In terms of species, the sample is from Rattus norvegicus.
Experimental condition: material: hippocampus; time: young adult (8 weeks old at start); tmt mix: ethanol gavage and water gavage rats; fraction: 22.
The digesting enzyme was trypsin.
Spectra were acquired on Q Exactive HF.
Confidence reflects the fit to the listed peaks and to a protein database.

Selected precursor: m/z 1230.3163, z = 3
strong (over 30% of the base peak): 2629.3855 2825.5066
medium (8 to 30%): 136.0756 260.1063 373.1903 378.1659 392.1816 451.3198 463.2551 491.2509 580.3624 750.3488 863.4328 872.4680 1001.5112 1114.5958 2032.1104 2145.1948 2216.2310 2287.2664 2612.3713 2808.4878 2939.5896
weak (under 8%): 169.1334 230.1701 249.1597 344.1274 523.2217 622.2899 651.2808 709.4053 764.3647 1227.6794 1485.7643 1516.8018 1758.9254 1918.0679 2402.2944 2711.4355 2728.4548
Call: VDYIMQLPVPMDAALNK(+304.21)EELLEYEEK(+304.21)
ID confidence: 0.99
Modified residues: a TMTpro tag on K17 and a TMTpro tag on K26 | Molecular formula: C154[13C]14H268N32[15N]4O51S2 | Calculated mass: 3687.9277 Da | Mass error: -0.2 ppm | Intensity explained: 61% | Bond coverage: 19 of 25 | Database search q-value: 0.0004 | Taxon: Rattus norvegicus | Measured neutral mass: 3687.927 Da | Stretches of unproven order: V1-Y3, P8-M11
Assigned peaks: 136.0756 imm(Y) | 260.1063 int MQ | 344.1274 int PMD | 373.1903 int IMQ | 378.1659 b3 | 392.1816 int DYI | 451.3198 y1 | 463.2551 a4 | 491.2509 b4 | 523.2217 int DYIM | 580.3624 y2 | 622.2899 b5 | 709.4053 y3 | 750.3488 b6 | 863.4328 b7 | 872.4680 y4 | 1001.5112 y5 | 1114.5958 y6 | 1227.6794 y7 | 1485.7643 y9 | 1918.0679 y10 | 2032.1104 y11 | 2145.1948 y12 | 2216.2310 y13 | 2287.2664 y14 | 2402.2944 y15 | 2612.3713 y17-H2O | 2711.4355 y18-H2O | 2808.4878 y19-H2O | 2939.5896 y20